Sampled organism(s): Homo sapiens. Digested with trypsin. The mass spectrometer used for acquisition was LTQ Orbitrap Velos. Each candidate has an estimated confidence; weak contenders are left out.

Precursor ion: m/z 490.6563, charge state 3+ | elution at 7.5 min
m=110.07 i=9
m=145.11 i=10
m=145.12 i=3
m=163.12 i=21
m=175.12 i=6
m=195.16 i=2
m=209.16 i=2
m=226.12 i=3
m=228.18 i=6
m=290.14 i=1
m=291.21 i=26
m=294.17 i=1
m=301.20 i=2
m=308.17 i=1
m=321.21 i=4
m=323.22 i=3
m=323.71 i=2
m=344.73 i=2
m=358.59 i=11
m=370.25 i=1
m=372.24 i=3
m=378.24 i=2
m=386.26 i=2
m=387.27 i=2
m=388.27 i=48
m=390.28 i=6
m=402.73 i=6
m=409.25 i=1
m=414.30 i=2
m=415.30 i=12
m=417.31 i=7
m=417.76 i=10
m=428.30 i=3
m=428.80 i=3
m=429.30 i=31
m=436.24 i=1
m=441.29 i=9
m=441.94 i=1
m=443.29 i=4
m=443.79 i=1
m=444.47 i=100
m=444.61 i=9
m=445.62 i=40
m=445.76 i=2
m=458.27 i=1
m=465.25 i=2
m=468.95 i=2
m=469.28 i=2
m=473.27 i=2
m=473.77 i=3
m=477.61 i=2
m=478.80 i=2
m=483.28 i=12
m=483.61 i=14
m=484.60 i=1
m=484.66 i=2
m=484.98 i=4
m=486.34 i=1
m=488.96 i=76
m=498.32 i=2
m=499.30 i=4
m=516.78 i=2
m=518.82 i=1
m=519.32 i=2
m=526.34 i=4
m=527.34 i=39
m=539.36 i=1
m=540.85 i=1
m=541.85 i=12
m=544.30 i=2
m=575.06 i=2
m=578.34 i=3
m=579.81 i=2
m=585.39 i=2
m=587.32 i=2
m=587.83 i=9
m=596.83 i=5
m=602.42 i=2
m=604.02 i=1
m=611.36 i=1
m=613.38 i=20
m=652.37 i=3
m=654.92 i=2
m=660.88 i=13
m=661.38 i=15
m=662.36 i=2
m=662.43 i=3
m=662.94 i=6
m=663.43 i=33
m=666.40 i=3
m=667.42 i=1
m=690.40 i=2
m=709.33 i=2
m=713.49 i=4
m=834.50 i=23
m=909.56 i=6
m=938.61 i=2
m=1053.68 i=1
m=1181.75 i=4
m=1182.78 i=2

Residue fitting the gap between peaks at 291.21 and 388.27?
The peaks are 97.06 apart, matching proline (P) with residue mass 97.05.

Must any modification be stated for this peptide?
Yes, list an iTRAQ 4-plex tag on the N-terminus, an iTRAQ 4-plex tag on K1, an iTRAQ 4-plex tag on K4 and an iTRAQ 4-plex tag on K8.

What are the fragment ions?
- y1, 291.21
- y2, 388.27
- y4, 613.38
- y5(2+), 443.29
- y7(2+), 527.34
- b1, 417.31
- b1(2+), 209.16
- b3, 585.39
- b4(2+), 429.30
- b6(2+), 541.85
- y2-H2O, 370.25
- y3-H2O, 498.32
- y3-NH3, 499.30
- y7-NH3(2+), 518.82
- parent-H2O(3+), 484.66
- parent-NH3(3+), 484.98
- internal-PAK(+144.10), 441.29
- internal-PAK(+144.10)PQ, 666.40

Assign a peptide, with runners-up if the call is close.
(+144.10)-K(+144.10)PAK(+144.10)PQPK(+144.10) (prob. 0.90)

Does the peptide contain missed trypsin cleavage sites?
No missed sites.